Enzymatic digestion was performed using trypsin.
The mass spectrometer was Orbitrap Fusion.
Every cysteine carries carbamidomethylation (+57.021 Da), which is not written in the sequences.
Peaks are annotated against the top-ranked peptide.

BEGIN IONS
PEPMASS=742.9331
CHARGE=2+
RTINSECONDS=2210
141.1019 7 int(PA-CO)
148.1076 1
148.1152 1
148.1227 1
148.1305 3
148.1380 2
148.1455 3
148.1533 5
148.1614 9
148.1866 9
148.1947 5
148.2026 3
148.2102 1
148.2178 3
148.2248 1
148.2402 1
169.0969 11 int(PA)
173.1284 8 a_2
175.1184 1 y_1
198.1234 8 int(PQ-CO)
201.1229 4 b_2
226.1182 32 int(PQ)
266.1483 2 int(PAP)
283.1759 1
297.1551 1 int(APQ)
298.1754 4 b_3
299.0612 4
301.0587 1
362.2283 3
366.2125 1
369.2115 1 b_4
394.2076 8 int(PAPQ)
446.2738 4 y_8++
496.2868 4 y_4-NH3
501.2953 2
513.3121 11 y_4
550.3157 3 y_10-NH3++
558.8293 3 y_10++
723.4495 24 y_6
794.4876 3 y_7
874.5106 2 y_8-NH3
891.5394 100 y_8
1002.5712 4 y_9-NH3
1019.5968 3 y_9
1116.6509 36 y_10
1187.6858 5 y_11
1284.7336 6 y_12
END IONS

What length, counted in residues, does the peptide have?
It contains 14 residues.

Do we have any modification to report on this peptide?
Modifications to report: none.

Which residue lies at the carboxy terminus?
Arginine (R)

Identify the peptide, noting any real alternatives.
SLPAPQPAPIPQLR, probability 0.99

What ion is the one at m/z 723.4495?
The m/z 723.4495 peak is y_6, meaning the last 6 residues (PIPQLR), charge 1+.

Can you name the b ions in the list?
b2, b3 and b4.